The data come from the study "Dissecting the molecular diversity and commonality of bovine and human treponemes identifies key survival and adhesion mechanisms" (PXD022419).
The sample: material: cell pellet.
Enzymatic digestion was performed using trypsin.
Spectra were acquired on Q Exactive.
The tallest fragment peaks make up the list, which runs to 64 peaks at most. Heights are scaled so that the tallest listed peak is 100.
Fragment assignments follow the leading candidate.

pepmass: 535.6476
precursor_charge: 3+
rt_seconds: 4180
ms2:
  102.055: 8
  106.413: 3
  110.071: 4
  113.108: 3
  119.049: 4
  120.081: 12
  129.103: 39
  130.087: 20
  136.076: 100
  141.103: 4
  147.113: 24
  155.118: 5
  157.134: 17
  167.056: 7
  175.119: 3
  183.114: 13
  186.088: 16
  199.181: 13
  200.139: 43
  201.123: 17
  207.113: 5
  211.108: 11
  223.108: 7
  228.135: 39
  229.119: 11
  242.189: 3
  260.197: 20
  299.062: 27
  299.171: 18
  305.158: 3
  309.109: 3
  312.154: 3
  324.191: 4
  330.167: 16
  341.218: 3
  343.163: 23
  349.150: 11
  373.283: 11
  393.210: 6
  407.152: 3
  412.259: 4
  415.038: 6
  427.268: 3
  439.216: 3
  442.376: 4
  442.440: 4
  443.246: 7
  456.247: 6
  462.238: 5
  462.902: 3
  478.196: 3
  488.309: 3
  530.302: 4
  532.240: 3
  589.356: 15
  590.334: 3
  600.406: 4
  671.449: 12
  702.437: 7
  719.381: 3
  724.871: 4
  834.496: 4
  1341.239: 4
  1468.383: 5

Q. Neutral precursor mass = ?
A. 1603.921 Da, i.e. (m/z − 1.00728) × 3.

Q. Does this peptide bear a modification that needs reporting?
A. No.

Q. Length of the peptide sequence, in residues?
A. The peptide has 14 residues.

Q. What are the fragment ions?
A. immonium Y 136.076; y1-H2O 129.103; y1 147.113; y1-NH3 130.087; y2 260.197; a2 157.134; int(LTD) 330.167; y5 589.356; y3 373.283; immonium E 102.055; b8-H2O++ 443.246; y6 702.437; b5 590.334; b6 719.381; int(LTD-H2O) 312.154; y4 488.309; y2-H2O 242.189; int(NYEA) 478.196; b4 427.268

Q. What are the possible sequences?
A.
  ALKNYEALLTDILK (confidence 0.95)
Further peaks fit a co-eluting peptide: NLDINLSYANIIIK, 3+, precursor 535.31. Ions: b2 228.135; b3 343.163; b4 456.247; y5 600.406; y6 671.449